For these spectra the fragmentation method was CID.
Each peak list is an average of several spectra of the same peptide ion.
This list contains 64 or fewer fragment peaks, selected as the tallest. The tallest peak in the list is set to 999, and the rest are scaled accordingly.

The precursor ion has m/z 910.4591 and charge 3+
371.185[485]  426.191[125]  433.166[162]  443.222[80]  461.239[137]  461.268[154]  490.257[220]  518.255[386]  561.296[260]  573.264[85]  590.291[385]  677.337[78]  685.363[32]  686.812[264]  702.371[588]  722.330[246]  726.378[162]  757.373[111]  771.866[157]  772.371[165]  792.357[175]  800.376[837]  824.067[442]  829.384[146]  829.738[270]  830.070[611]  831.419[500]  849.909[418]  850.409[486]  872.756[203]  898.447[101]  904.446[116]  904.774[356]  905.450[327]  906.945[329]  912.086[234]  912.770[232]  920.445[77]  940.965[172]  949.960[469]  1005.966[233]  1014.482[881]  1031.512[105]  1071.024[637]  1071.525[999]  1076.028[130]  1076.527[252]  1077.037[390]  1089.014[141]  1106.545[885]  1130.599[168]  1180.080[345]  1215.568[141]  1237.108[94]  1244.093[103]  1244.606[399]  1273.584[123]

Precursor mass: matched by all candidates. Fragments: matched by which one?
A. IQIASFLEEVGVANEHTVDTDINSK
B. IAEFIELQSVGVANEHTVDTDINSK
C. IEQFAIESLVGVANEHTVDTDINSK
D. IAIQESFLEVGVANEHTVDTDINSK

Option C.

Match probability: 99%
Matched peaks: y4 461.268; y6 677.337; y7 792.357; y12^2 686.812; y13^2 722.330; y14^2 771.866; y15^2 800.376; y16^2 849.909; y18^2 949.960; y19^2 1014.482; y20^2 1071.024; y21^2 1106.545; y22^2 1180.080; y23^2 1244.093; y23^3 829.738; y24^3 872.756; b3 371.185; b4 518.255; b6 702.371; b7 831.419; b9 1031.512; b10 1130.599; y18-18^2 940.965; y19-17^2 1005.966; a4 490.257; parent-18^3 904.446; parent-17^3 904.774; int(FAIE) 461.239; y14^2+i 772.371; y23^3+i 830.070; y16^2+i 850.409; y20^2+i 1071.525